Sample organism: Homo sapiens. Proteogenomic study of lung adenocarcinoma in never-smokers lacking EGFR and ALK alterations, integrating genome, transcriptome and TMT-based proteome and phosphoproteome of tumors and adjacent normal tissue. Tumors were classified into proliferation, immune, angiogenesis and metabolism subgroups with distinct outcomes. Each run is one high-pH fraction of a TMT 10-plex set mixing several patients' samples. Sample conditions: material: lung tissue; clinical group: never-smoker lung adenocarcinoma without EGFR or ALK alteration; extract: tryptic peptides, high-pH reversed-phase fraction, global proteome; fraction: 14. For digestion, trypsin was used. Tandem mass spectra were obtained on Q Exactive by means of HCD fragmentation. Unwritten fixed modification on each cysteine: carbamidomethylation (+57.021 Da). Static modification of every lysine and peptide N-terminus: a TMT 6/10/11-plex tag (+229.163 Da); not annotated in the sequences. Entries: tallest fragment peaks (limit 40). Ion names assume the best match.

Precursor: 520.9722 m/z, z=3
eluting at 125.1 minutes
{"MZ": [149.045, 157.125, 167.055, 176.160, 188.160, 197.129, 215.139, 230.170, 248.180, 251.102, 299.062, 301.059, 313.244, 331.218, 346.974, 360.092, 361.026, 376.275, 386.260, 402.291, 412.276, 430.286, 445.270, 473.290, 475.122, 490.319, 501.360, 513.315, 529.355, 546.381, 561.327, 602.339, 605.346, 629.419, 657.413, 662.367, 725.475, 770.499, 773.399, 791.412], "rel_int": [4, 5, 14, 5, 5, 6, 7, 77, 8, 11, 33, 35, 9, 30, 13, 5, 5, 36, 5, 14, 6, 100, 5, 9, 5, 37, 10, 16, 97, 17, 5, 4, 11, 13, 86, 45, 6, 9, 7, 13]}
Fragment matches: y1 at 376.275; y2 at 490.319; y3 at 605.346; y4 at 662.367; y5 at 791.412; b1 at 331.218; b2 at 430.286; b3 at 529.355; b4 at 657.413; b5 at 770.499; y2-NH3 at 473.290; y5-H2O at 773.399; b2-H2O at 412.276; a2 at 402.291; a3 at 501.360; a4 at 629.419; whole tag at 230.170
Possible sequences:
1) TVVQLEGDNK 0.99
Mods: only the fixed ones | Monoisotopic mass: 1559.8925 Da | Mass error: +1.5 ppm | Matched intensity: 72% | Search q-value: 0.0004 | Observed mass: 1559.895 Da | Residues whose order the peaks leave open: none